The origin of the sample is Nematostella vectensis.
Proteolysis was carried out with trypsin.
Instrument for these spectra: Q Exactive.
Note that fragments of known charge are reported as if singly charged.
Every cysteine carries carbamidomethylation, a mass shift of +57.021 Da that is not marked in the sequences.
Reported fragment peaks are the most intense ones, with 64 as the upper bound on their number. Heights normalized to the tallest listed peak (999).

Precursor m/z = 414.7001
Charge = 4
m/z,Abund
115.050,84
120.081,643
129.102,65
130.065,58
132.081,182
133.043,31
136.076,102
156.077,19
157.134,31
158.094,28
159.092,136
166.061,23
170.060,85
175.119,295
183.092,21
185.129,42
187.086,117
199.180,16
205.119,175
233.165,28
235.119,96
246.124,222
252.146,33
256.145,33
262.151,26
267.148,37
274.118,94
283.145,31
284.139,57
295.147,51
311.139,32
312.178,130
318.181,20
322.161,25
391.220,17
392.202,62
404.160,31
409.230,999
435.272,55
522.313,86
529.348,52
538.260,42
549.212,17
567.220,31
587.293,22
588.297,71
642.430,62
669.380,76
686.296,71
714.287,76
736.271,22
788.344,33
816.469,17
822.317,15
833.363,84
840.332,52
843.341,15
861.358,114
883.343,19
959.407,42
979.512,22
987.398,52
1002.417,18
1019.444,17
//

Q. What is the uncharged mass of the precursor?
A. A neutral mass of 1654.771 Da follows from (m/z − 1.00728) × 4.

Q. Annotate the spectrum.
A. 175.119 [y1 +R]; 312.178 [y2 +H]; 409.230 [y3 +P]; 205.119 [y3²⁺]; 522.313 [y4 +I]; 669.380 [y5 +F]; 979.512 [y7 +YF]; 274.118 [b2 +SW]; 840.332 [b6]; 987.398 [b7 +F]; 158.094 [y1-NH3]; 295.147 [y2-NH3]; 391.220 [y3-H2O]; 392.202 [y3-NH3]; 822.317 [b6-H2O]; 246.124 [a2]; 959.407 [a7]; 235.119 [internal PH]; 283.145 [internal YF-CO]; 311.139 [internal YF]; 404.160 [internal CDK]; 567.220 [internal CDKY]; 120.081 [F immonium]; 133.043 [C(cam) immonium]; 136.076 [Y immonium]; 159.092 [W immonium]

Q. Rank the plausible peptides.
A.
- SWCDKYFFIPHR (confident)

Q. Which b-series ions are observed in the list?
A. b2, b6 and b7.

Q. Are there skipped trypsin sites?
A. Count: 1. Location: after K5.

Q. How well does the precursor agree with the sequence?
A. Referenced to the computed m/z of 414.7001, the error is -0.1 ppm.

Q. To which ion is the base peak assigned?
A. The peak at m/z 409.230 is the ion y3, which here means the last 3 residues (PHR), charge 1+.